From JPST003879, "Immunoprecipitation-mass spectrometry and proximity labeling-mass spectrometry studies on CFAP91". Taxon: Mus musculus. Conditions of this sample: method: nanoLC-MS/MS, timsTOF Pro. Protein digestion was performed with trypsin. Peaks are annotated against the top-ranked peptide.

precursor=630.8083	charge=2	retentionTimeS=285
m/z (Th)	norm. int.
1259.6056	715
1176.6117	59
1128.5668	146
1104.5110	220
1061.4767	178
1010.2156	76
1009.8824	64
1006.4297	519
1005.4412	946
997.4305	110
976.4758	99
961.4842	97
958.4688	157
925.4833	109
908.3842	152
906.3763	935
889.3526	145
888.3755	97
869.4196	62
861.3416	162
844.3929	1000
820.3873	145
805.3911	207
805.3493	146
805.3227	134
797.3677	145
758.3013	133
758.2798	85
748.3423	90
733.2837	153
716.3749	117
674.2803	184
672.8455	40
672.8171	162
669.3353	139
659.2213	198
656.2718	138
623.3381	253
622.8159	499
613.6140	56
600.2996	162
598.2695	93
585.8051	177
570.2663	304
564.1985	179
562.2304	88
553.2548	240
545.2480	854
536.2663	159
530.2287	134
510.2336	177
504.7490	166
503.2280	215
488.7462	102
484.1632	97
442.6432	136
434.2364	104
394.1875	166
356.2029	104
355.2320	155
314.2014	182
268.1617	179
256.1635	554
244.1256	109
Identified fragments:
mz,ion
545.2480,y4
674.2803,y5
805.3227,y6
906.3763,y7
1005.4412,y8
503.2280,y8++
1104.5110,y9
256.1635,b2
355.2320,b3
656.2718,y5-H2O
888.3755,y7-H2O
889.3526,y7-NH3
First choice: [+57.0215]-VVVTMEHC[+57.0215]TK - 85%
Chemical formula: C52H89N15O17S2
Precursor error: +1.4 ppm
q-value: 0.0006
Measured neutral mass: 1259.602 Da
Residues whose order the peaks leave open: H7-K10